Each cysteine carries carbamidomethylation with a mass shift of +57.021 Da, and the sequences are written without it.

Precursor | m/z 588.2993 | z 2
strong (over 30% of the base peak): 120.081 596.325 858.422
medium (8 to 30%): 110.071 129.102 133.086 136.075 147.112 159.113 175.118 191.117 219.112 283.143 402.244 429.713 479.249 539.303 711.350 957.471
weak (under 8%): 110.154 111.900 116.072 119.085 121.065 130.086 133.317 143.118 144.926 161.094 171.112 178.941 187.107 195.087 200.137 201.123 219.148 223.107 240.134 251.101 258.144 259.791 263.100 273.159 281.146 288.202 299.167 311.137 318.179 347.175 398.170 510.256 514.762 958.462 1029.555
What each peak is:
m/z 175.118: y1
m/z 288.202: y2
m/z 402.244: y4
m/z 539.303: y5
m/z 596.325: y6
m/z 711.350: y7
m/z 858.422: y8
m/z 429.713: y8²⁺
m/z 479.249: y9²⁺
m/z 514.762: y10²⁺
m/z 219.112: b2
m/z 318.179: b3
m/z 347.175: y7-H2O²⁺
m/z 191.117: a2
m/z 143.118: AV-CO internal
m/z 171.112: AV internal
m/z 195.087: GH internal
m/z 263.100: FD internal
m/z 110.071: immonium H
m/z 120.081: immonium F
Interpretation: FAVFDGHGGIR - 99%
Modified residues: none | Formula: C54H78N16O14 | From protein: Integrin-linked kinase-associated serine/threonine phosphatase 2C (ILKAP, Q9H0C8) | Precursor neutral mass: 1174.584 Da | Residues whose order the peaks leave open: none

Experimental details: The analysed material came from Homo sapiens. Frag. method: HCD.